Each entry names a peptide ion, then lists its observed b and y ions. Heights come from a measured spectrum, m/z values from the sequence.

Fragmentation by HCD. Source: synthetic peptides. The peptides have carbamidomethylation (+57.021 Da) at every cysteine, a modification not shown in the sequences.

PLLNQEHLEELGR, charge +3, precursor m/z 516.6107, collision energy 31
175.1190  6% (y(1))
211.1441  31% (b(2))
232.1404  5% (y(2))
324.2282  4% (b(3))
345.2245  10% (y(3))
416.7192  16% (b(7)^2+)
427.2299  12% (y(7)^2+)
438.2711  2% (b(4))
473.2613  2% (b(8)^2+)
474.2671  14% (y(4))
491.7513  3% (y(8)^2+)
537.7825  3% (b(9)^2+)
555.7805  8% (y(9)^2+)
566.3297  2% (b(5))
602.3038  3% (b(10)^2+)
603.3097  35% (y(5))
612.8020  53% (y(10)^2+)
669.3441  100% (y(11)^2+)
695.3723  6% (b(6))
716.3937  32% (y(6))
725.8860  53% (y(12)^2+)
832.4312  5% (b(7))
853.4526  22% (y(7))
982.4952  11% (y(8))
1110.5538  5% (y(9))
1224.5967  4% (y(10))

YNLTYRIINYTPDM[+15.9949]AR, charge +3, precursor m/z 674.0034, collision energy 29
175.1190  10% (y(1))
278.1135  80% (b(2))
303.1392  28% (y(5)^2+)
353.6631  7% (y(6)^2+)
391.1976  12% (b(3))
393.1915  11% (y(3))
406.2085  7% (b(6)^2+)
492.2453  2% (b(4))
508.2184  7% (y(4))
519.2925  3% (b(8)^2+)
576.3140  4% (b(9)^2+)
605.2712  100% (y(5))
657.8457  4% (b(10)^2+)
683.3508  8% (y(11)^2+)
706.3188  17% (y(6))
708.3695  3% (b(11)^2+)
764.8824  23% (y(12)^2+)
811.4097  8% (b(6))
815.4063  61% (y(13)^2+)
869.3822  11% (y(7))
871.9484  66% (y(14)^2+)
924.4938  14% (b(7))
928.9698  22% (y(15)^2+)
983.4251  14% (y(8))
1037.5779  7% (b(8))
1151.6207  13% (b(9))
1314.6841  4% (b(10))
1415.7318  2% (b(11))

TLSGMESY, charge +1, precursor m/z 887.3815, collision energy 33
182.0812  78% (y(1))
215.1390  100% (b(2))
269.1132  70% (y(2))
302.1711  28% (b(3))
359.1925  61% (b(4))
398.1558  27% (y(3))
490.2330  43% (b(5))
529.1963  9% (y(4))
619.2756  16% (b(6))
673.2498  16% (y(6))
706.3076  5% (b(7))

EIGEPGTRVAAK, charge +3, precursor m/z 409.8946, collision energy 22
147.1128  1% (y(1))
243.1339  1% (b(2))
351.7165  1% (y(7)^2+)
400.2429  100% (y(8)^2+)
464.7642  1% (y(9)^2+)
493.2749  38% (y(10)^2+)

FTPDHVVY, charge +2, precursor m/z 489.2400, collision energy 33
182.0812  100% (y(1))
249.1234  52% (b(2))
281.1496  13% (y(2))
365.1819  12% (y(6)^2+)
517.2769  14% (y(4))
598.2620  11% (b(5))
632.3038  7% (y(5))
697.3304  11% (b(6))
729.3566  46% (y(6))
796.3988  4% (b(7))
830.4043  7% (y(7))

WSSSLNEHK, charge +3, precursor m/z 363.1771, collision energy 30
142.5895  5% (y(2)^2+)
147.1128  28% (y(1))
207.1108  17% (y(3)^2+)
264.1323  7% (y(4)^2+)
274.1186  9% (b(2))
284.1717  80% (y(2))
320.6743  13% (y(5)^2+)
364.1903  25% (y(6)^2+)
407.7063  23% (y(7)^2+)
413.2143  27% (y(3))
451.2223  14% (y(8)^2+)
471.2092  1% (b(8)^2+)
527.2573  100% (y(4))
640.3413  41% (y(5))
727.3734  57% (y(6))
814.4053  10% (y(7))

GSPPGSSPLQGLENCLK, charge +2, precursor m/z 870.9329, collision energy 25
483.2198  1% (b(6))
570.2518  2% (b(7))
798.9061  100% (y(15)^2+)
833.4186  2% (y(7))
1171.6140  4% (y(10))
1258.6460  2% (y(11))
1499.7522  4% (y(14))